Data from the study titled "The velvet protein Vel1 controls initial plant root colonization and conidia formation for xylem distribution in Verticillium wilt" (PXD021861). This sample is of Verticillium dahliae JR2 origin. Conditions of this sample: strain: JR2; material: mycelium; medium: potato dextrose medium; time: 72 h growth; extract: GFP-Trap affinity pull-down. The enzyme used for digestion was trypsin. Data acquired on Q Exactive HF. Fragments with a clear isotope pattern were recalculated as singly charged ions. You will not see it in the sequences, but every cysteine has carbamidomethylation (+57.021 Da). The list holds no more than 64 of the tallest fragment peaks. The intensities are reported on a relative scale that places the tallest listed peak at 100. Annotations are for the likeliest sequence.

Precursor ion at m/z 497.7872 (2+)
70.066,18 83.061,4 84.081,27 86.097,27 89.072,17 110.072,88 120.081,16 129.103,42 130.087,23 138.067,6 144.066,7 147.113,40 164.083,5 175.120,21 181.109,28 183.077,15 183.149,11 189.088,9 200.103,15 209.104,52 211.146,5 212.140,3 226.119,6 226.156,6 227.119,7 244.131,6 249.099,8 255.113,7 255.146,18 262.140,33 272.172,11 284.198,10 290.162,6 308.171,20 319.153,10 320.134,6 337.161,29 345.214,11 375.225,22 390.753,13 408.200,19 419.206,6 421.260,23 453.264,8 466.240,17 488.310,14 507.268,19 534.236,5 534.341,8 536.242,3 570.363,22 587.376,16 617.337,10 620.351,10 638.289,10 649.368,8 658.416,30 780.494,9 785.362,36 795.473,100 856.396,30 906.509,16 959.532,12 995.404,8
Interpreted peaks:
ion	m/z
y1	147.11
y2	262.14
y3	375.23
y4	488.31
y5	587.38
y6	658.42
y7	795.47
b2	200.10
b3	337.16
b4	408.20
b5	507.27
b6	620.35
y1-H2O	129.10
y1-NH3	130.09
y2-H2O	244.13
y8-NH3	906.51
y8-H2O^2	453.26
b2-NH3	183.08
b3-H2O	319.15
b3-NH3	320.13
int. HA-CO	181.11
int. HA	209.10
int. AVI	284.20
int. HAV	308.17
int. HAVI	421.26
K-NH3 immonium	84.08
L/I immonium	86.10
H immonium	110.07
Best hit: AQHAVILDK
Est. probability: 99%
Could also be: -
Mods: none | Mass error: -0.9 ppm | Intensity explained: 65% | Backbone bonds with an ion: 7 of 8 | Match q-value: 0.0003 | Stretches of unproven order: A1-Q2